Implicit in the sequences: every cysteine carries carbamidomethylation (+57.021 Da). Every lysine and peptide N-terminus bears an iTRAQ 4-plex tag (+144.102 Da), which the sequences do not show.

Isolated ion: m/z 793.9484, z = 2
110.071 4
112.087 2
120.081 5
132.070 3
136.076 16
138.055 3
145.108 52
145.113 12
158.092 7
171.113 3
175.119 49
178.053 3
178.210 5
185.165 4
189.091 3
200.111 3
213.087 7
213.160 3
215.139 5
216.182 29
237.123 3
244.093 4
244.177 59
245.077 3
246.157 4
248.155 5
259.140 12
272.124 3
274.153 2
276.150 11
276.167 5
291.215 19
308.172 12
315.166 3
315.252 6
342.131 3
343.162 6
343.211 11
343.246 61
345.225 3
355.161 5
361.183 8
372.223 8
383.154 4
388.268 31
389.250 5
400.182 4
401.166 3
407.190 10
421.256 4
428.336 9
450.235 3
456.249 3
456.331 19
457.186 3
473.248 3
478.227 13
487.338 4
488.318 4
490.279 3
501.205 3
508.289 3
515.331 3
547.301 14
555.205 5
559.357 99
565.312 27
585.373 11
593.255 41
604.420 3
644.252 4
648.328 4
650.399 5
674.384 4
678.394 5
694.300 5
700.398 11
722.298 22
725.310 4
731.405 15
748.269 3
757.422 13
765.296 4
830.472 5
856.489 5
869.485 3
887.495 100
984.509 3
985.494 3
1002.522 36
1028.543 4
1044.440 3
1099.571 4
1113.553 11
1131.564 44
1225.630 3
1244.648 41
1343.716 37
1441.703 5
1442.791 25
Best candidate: VVIEDGVGDAVLTR (confidence 99%)
PTMs: only the fixed ones
Formula: C66[13C]3H119N18[15N]O23
Calculated monoisotopic mass: 1585.8797 Da
Cleavages seen: 13 of 13
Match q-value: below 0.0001
From protein: Complement C3 (C3, P01027)
Observed mass: 1585.882 Da
Peak assignments: {"Imm-R-17": 112.087, "whole tag": 145.108, "y1-17": 158.092, "internal-AV": 171.113, "y1": 175.119, "internal-VI-28": 185.165, "internal-VI": 213.160, "internal-LT": 215.139, "a1": 216.182, "internal-GDA": 244.093, "b1": 244.177, "internal-ED": 245.077, "y2-17": 259.140, "internal-DGV": 272.124, "y2": 276.167, "a2": 315.252, "internal-VGDA": 343.162, "b2": 343.246, "y3-17": 372.223, "y3": 389.250, "internal-EDGV": 401.166, "a3": 428.336, "b3": 456.331, "y4": 488.318, "y5": 559.357, "b4": 585.373, "y6": 674.384, "b5": 700.398, "y7": 731.405, "b6": 757.422, "y8": 830.472, "b7": 856.489, "y9-18": 869.485, "y9": 887.495, "y10-18": 984.509, "y10-17": 985.494, "y10": 1002.522, "b9": 1028.543, "b10": 1099.571, "y11-18": 1113.553, "y11": 1131.564, "y12": 1244.648, "y13": 1343.716}

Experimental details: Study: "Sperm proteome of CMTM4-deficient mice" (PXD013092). Sample from Mus musculus. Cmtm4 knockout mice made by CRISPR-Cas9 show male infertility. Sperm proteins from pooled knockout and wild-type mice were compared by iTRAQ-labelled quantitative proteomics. Recorded for this sample: material: sperm; itraq mix: Cmtm4 knockout and wild type. The protein sample was treated with trypsin for digestion. Spectrometer: Q Exactive.